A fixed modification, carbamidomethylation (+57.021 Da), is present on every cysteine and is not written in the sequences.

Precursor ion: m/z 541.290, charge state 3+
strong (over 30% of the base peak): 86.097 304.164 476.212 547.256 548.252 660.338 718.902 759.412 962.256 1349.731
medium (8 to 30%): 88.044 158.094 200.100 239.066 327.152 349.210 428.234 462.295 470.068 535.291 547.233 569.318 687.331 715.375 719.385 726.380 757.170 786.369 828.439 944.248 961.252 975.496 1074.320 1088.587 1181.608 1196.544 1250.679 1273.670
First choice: NASVNREELFITTK - 90%
Modified residues: none | Calculated mass: 1620.8471 Da | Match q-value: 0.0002 | From protein: Methylglyoxal reductase DkgA (dkgA, Q8XBT6) | Residues: 63-76 | Neutral mass: 1620.848 Da
Peak annotations:
mz,ion
718.902,y12++
86.097,immonium L/I
1349.731,y11
462.295,y4
158.094,a2
349.210,y3
1250.679,y10
535.291,precursor-H2O+++
1273.670,b11

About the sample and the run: Organism: Escherichia coli. Sample details: extract: phosphopeptide enrichment. The digest was prepared with trypsin. The instrument was TripleTOF 5600.